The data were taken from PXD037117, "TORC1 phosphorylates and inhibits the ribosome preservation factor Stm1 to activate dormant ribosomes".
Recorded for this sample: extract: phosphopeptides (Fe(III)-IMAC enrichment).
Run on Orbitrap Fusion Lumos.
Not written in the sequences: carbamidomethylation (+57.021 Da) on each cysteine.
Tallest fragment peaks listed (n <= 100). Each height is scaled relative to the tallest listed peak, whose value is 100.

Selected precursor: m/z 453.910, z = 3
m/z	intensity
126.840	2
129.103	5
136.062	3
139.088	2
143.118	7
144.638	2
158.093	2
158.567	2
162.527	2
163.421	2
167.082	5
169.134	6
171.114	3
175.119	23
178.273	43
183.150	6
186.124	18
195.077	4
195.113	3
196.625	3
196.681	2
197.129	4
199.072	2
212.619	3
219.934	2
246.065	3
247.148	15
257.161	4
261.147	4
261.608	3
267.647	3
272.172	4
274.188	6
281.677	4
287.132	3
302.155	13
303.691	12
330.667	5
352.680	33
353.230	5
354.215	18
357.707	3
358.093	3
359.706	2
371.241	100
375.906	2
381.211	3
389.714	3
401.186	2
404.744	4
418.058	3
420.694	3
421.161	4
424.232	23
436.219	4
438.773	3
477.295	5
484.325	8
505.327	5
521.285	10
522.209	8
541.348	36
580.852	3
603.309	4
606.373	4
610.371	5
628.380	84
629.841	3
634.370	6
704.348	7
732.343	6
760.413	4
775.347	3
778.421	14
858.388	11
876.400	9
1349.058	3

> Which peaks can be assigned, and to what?
y1-NH3 = 158.093, internal PV-CO = 169.134, a2 = 171.114, y1 = 175.119, y3 2+ = 186.124, internal PV = 197.129, b4-H3PO4 2+ = 212.619, y2-NH3 = 257.161, b5-H3PO4 2+ = 261.147, b4 2+ = 261.608, y2 = 274.188, y3-H2O = 353.230, y3-NH3 = 354.215, y3 = 371.241, b8-H3PO4 2+ = 389.714, b7-H2O 2+ = 401.186, internal PRS(+79.97) = 421.161, b4-H3PO4 = 424.232, y4 = 484.325, b5-H3PO4 = 521.285, b4 = 522.209, y5 = 541.348, y11-H3PO4 2+ = 580.852, y6-H2O = 610.371, y6 = 628.380, y11 2+ = 629.841, b6-H3PO4 = 634.370, a6 = 704.348, b6 = 732.343, b8-H3PO4 = 778.421, b8-H2O = 858.388, b8 = 876.400

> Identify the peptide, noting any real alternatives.
TPRS(+79.97)PLSGIPVR
Certainty: strong, 95%
Lower-ranked matches: none close

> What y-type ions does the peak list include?
y1, y2, y3, y4, y5, y6 and y11.

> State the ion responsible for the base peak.
m/z 371.241 is labelled y3, which refers to the last 3 residues (PVR), charge 1+.

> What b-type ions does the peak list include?
b4, b6 and b8.